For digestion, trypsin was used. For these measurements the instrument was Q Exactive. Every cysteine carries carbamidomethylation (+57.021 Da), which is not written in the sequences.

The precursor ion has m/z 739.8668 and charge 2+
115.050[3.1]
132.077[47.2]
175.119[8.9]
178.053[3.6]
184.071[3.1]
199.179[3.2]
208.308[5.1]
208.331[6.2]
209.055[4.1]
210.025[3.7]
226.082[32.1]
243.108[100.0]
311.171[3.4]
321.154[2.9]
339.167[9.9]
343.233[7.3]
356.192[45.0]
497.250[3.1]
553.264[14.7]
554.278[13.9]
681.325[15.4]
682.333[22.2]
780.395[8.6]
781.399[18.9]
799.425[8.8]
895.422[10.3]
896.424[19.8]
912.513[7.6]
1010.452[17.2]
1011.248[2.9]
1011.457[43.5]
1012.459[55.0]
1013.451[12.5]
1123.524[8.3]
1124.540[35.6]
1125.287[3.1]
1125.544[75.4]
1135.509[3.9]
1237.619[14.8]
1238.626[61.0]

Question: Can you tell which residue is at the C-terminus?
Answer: Arginine, written R.

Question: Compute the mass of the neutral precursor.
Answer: Neutral mass: 1477.719 Da; formula: (m/z − 1.00728) × 2.

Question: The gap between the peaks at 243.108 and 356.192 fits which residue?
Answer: Between the peaks lies a gap of 113.084, matching leucine or isoleucine (L/I), for which the residue mass is 113.084.

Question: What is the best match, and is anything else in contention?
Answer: {"NQLLDDVQGGYTR": "confident, 99%"}

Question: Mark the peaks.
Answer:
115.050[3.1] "?"
132.077[47.2] "?"
175.119[8.9] "y1"
178.053[3.6] "?"
184.071[3.1] "?"
199.179[3.2] "?"
208.308[5.1] "?"
208.331[6.2] "?"
209.055[4.1] "?"
210.025[3.7] "?"
226.082[32.1] "b2-NH3"
243.108[100.0] "b2"
311.171[3.4] "?"
321.154[2.9] "?"
339.167[9.9] "b3-NH3"
343.233[7.3] "?"
356.192[45.0] "b3"
497.250[3.1] "?"
553.264[14.7] "y5"
554.278[13.9] "?"
681.325[15.4] "y6"
682.333[22.2] "?"
780.395[8.6] "y7"
781.399[18.9] "?"
799.425[8.8] "?"
895.422[10.3] "y8"
896.424[19.8] "?"
912.513[7.6] "?"
1010.452[17.2] "y9"
1011.248[2.9] "?"
1011.457[43.5] "?"
1012.459[55.0] "?"
1013.451[12.5] "?"
1123.524[8.3] "y10"
1124.540[35.6] "?"
1125.287[3.1] "?"
1125.544[75.4] "?"
1135.509[3.9] "?"
1237.619[14.8] "?"
1238.626[61.0] "?"

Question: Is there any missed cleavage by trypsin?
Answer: No missed sites.

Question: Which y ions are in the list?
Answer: y1, y5, y6, y7, y8, y9 and y10.